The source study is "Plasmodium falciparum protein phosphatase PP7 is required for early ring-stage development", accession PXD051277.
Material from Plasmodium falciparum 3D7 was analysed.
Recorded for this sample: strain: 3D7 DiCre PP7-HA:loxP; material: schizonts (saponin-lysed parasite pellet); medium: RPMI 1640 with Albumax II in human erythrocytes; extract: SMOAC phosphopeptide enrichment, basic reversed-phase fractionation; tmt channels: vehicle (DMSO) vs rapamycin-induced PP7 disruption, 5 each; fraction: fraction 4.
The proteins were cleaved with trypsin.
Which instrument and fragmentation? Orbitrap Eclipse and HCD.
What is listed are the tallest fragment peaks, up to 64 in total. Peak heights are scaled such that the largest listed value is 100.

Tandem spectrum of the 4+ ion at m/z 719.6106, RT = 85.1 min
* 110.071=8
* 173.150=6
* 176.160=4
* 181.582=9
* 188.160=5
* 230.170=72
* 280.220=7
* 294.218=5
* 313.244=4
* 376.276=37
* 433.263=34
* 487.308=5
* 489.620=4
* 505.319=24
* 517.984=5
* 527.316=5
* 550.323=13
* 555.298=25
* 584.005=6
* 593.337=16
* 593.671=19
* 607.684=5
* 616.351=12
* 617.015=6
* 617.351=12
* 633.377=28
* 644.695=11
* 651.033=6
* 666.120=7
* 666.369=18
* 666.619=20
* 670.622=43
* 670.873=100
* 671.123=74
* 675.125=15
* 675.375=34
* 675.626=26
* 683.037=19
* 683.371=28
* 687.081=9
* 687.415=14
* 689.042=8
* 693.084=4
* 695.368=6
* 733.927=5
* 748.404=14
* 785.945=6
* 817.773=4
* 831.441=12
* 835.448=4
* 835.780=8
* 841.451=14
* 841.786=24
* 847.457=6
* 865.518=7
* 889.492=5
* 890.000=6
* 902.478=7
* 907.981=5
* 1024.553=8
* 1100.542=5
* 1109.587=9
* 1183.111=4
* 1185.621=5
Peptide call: [+229.1629]-K[+229.1629]YDEDK[+229.1629]LS[+79.9663]EAT[+79.9663]DQEK[+229.1629] - 99%
Modifications: a TMT 6/10/11-plex tag on the N-terminus, a TMT 6/10/11-plex tag on K1, a TMT 6/10/11-plex tag on K6, phosphorylation on S8, phosphorylation on T11 and a TMT 6/10/11-plex tag on K15
Monoisotopic mass: 2874.4112 Da
Error: +0.7 ppm
Matched intensity: 31%
Bond coverage: 9 of 14
Observed mass: 2874.413 Da
Assigned peaks: tag ion = 230.17 | b1++ = 294.22 | y1 = 376.28 | b3++ = 433.26 | y2-H2O = 487.31 | b6+++ = 489.62 | y2 = 505.32 | b7+++ = 527.32 | b5++ = 555.30 | y3-NH3 = 616.35 | y3 = 633.38 | b6++ = 733.93 | y4 = 748.40 | y5-H3PO4 = 831.44 | b3 = 865.52 | y6-H3PO4 = 902.48 | b5 = 1109.59